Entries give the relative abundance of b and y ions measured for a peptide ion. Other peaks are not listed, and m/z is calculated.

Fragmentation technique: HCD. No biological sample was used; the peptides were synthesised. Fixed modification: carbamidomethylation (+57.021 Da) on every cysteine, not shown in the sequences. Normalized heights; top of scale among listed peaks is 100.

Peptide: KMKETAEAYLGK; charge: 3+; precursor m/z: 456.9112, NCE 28
147.113	92	y1+
204.134	75	y2+
240.644	4	y4++
259.144	2	b4++
260.143	16	b2+
276.163	4	y5++
309.668	6	b5++
317.218	53	y3+
345.186	12	b6++
409.707	10	b7++
445.226	73	b8++
480.282	59	y4+
517.280	8	b4+
526.758	6	b9++
551.319	100	y5+
555.295	24	y10++
583.300	6	b10++
611.810	18	b11++
618.328	8	b5+
620.816	51	y11++
680.361	76	y6+
689.365	10	b6+
751.398	24	y7+
852.446	12	y8+
889.445	12	b8+
981.489	16	y9+
1052.508	8	b9+

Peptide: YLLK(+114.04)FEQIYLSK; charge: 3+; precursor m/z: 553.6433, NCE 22
147.113	2	y1+
234.145	6	y2+
277.155	34	b2+
312.192	2	y5++
316.692	1	b4++
347.229	5	y3+
376.221	5	y6++
390.239	6	b3+
440.742	4	y7++
454.747	7	b6++
510.292	23	y4+
514.277	7	y8++
518.777	8	b7++
575.319	4	b8++
623.376	16	y5+
632.377	5	b4+
635.346	20	y9++
691.888	100	y10++
748.430	11	y11++
751.435	14	y6+
779.445	3	b5+
880.477	4	y7+
908.488	3	b6+
1027.546	4	y8+
1036.546	4	b7+
1149.630	1	b8+

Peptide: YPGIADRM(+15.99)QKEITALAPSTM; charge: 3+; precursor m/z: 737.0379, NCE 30
150.058	47	y1+
251.106	67	y2+
261.123	9	b2+
318.145	16	b3+
338.138	9	y3+
431.229	13	b4+
435.191	100	y4+
502.266	4	b5+
506.228	12	y5+
524.748	1	b9++
588.795	3	b10++
617.293	5	b6+
653.316	12	b11++
709.858	13	b12++
760.382	8	b13++
773.394	4	b7+
795.901	33	b14++
796.910	6	y14++
852.443	33	b15++
887.961	90	b16++
920.429	2	b8+
936.488	2	b17++
980.004	12	b18++
1030.528	3	b19++
1048.488	5	b9+
1176.583	2	b10+
1418.710	2	b12+

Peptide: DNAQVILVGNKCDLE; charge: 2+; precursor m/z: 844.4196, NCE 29
148.060	11	y1+
230.077	52	b2+
261.145	18	y2+
301.114	46	b3+
376.171	1	y3+
429.173	67	b4+
528.241	81	b5+
536.202	8	y4+
641.325	34	b6+
664.297	19	y5+
694.366	1	y12++
714.351	5	b13++
754.409	19	b7+
770.893	2	b14++
778.340	15	y6+
835.361	100	y7+
853.478	11	b8+
910.499	2	b9+
934.430	50	y8+
1047.514	50	y9+
1160.598	50	y10+
1259.666	17	y11+
1312.668	2	b12+
1387.725	3	y12+
1427.695	7	b13+

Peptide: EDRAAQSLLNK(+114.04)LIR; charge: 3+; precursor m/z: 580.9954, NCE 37
175.119	26	y1+
288.203	20	y2+
322.216	2	y4++
336.159	6	b6++
379.238	2	y5++
379.675	8	b7++
401.178	4	b3+
401.287	33	y3+
435.780	3	y6++
472.215	3	b4+
543.252	17	b5+
643.425	33	y4+
671.311	26	b6+
757.468	100	y5+
758.343	65	b7+
870.552	80	y6+
983.636	9	y7+
984.511	8	b9+
1070.668	11	y8+
1098.554	6	b10+

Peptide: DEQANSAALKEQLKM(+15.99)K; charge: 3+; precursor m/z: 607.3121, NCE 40
147.113	48	y1+
245.077	100	b2+
294.148	86	y2+
373.135	32	b3+
422.243	26	y3+
460.765	14	y7++
517.307	6	y8++
535.327	17	y4+
552.826	15	y9++
588.344	19	y10++
631.860	20	y11++
663.386	14	y5+
688.882	14	y12++
724.401	10	y13++
792.428	34	y6+
920.523	29	y7+
1033.607	16	y8+
1104.645	15	y9+